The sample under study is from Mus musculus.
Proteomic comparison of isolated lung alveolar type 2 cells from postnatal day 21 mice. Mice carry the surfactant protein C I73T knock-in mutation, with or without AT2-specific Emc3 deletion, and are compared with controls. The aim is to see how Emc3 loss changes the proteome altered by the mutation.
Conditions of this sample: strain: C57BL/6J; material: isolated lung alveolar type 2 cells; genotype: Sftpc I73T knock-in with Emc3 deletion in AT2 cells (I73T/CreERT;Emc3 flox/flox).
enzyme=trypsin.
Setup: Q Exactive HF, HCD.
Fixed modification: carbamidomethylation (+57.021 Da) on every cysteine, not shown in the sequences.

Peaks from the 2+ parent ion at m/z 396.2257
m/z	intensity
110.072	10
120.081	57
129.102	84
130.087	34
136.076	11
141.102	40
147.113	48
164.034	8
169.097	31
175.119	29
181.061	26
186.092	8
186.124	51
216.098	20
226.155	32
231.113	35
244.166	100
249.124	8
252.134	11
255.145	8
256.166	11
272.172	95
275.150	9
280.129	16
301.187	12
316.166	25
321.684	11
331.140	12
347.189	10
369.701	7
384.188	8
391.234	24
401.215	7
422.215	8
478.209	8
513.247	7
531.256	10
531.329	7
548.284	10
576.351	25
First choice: QKSFGPK, probable
Elemental formula: C36H58N10O10; Cleavages seen: 3 of 6; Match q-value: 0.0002; Order not fixed by the main ion series: Q1-F4
Matched peaks: imm F (120.081), y1-H2O (129.102), y1-NH3 (130.087), y1 (147.113), y2-H2O (226.155), y2 (244.166), y3 (301.187), b5-NH3 (531.256), b5 (548.284)